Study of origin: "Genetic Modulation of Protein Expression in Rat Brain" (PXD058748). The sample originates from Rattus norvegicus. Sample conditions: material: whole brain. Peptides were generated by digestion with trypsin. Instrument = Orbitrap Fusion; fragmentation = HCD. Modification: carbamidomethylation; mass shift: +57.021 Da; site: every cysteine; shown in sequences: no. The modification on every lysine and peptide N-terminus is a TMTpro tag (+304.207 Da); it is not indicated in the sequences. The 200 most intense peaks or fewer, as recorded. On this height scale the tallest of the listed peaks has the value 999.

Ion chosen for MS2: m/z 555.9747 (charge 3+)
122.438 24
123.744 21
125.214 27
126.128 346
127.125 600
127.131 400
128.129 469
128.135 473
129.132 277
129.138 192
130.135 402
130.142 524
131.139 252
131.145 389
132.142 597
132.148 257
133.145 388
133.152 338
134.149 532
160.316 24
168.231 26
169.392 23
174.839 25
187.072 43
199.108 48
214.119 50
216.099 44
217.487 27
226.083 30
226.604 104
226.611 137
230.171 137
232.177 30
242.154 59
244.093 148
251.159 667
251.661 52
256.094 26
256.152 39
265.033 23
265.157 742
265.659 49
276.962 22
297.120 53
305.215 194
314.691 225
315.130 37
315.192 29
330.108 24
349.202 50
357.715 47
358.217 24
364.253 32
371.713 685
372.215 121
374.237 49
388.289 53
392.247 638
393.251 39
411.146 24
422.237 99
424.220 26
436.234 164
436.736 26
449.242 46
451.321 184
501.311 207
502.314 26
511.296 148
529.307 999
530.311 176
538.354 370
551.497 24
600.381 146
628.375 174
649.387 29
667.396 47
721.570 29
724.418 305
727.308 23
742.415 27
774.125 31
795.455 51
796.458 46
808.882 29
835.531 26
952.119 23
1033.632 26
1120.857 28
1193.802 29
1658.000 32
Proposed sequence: SHVNEAGESK (confident)
Monoisotopic mass: 1664.8979 Da
Share of listed intensity explained: 85%
Protein: T-complex 11 like 1 (Tcp11l1, A0A8I5ZPS2)
Measured neutral mass: 1664.902 Da
Order not shown by the fragments: none
Fragment annotation: 126.128 is reporter ion, 127.125 is reporter ion, 127.131 is reporter ion, 128.129 is reporter ion, 128.135 is reporter ion, 129.132 is reporter ion, 129.138 is reporter ion, 130.135 is reporter ion, 130.142 is reporter ion, 131.139 is reporter ion, 131.145 is reporter ion, 132.142 is reporter ion, 132.148 is reporter ion, 133.145 is reporter ion, 133.152 is reporter ion, 134.149 is reporter ion, 187.072 is internal-GE, 214.119 is internal-VN, 216.099 is internal-NE-CO, 226.083 is internal-NE-H2O, 244.093 is internal-NE, 256.152 is b2-H2O^2, 265.157 is b2^2, 265.659 is b2^2 13C, 297.120 is internal-NEA-H2O, 305.215 is whole tag, 314.691 is b3^2, 315.130 is internal-NEA, 315.192 is b3^2 13C, 364.253 is a1, 371.713 is b4^2, 372.215 is b4^2 13C, 392.247 is b1, 393.251 is b1 13C, 436.234 is b5^2, 436.736 is b5^2 13C, 451.321 is y1, 501.311 is a2, 502.314 is a2 13C, 511.296 is b2-H2O, 529.307 is b2, 530.311 is b2 13C, 538.354 is y2, 600.381 is a3, 628.375 is b3, 649.387 is y3-H2O, 667.396 is y3, 724.418 is y4, 742.415 is b4, 795.455 is y5, 796.458 is y5 13C